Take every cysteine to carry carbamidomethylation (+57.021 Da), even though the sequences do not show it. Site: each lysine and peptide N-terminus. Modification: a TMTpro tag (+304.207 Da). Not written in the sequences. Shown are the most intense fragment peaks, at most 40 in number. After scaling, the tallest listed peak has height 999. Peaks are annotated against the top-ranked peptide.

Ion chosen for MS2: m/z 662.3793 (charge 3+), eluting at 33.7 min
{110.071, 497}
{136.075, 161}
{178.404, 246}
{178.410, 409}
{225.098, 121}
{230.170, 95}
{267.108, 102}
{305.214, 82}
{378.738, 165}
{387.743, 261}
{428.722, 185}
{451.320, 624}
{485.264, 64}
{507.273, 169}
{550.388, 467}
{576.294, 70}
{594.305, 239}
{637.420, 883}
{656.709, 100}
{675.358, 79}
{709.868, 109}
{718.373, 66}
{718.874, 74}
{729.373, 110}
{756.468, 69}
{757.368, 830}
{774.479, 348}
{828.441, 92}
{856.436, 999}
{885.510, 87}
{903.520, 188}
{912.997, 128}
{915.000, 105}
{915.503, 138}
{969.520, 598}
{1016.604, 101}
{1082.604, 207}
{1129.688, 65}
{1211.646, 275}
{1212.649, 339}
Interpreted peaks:
immonium H 110.071
immonium Y 136.075
internal-HS 225.098
internal-EH 267.108
cleaved tag 305.214
y4-H2O++ 378.738
y4++ 387.743
y1 451.320
b2 507.273
y2 550.388
b3-H2O 576.294
b3 594.305
y3 637.420
parent-NH3+++ 656.709
b10++ 718.373
b10++ isotope 718.874
a4 729.373
y4-H2O 756.468
b4 757.368
y4 774.479
a5 828.441
b5 856.436
y5-H2O 885.510
y5 903.520
b6 969.520
y6 1016.604
b7 1082.604
y7 1129.688
b8 1211.646
b8 isotope 1212.649
Proposed sequence: SDSYVLLEHSVK (0.99)
Theoretical neutral mass: 1984.1126 Da | Cleavages seen: 10 of 11 | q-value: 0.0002 | Organism: Homo sapiens

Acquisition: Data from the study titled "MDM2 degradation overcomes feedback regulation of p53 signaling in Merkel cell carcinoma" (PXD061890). The sample analysed here came from Homo sapiens. Peptides were produced with trypsin as the protease. MS2 spectra: HCD, acquired on Orbitrap Fusion Lumos.